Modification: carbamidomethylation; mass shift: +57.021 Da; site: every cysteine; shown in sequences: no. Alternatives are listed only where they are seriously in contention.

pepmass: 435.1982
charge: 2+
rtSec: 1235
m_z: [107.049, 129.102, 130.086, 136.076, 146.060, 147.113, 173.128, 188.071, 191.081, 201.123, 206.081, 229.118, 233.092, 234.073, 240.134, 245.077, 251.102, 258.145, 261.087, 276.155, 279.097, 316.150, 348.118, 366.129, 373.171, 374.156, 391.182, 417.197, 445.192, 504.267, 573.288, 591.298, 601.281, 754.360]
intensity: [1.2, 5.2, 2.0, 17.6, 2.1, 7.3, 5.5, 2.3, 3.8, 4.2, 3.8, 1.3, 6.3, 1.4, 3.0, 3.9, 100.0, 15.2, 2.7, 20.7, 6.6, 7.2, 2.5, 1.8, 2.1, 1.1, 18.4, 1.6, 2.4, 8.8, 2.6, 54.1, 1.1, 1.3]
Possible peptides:
  DYSIDEK [0.99]
Molecular formula: C37H56N8O16 | Precursor mass error: +0.5 ppm | Share of listed intensity explained: 92% | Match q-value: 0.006
Annotation: y1-H2O (129.102) | y1-NH3 (130.086) | Imm-Y (136.076) | y1 (147.113) | int SI-CO (173.128) | int SI (201.123) | int ID (229.118) | int DE (245.077) | a2 (251.102) | y2-H2O (258.145) | b2-H2O (261.087) | y2 (276.155) | b2 (279.097) | int SID (316.150) | b3-H2O (348.118) | b3 (366.129) | y3-H2O (373.171) | y3-NH3 (374.156) | y3 (391.182) | int SIDE (445.192) | y4 (504.267) | y5-H2O (573.288) | y5 (591.298) | y6 (754.360)

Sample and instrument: Conditions of this sample: run type: standard; material: synthetic tryptic peptide pool. The measurements used Orbitrap Fusion ETD as the mass spectrometer and HCD for fragmentation. The sample consists of synthetic peptides.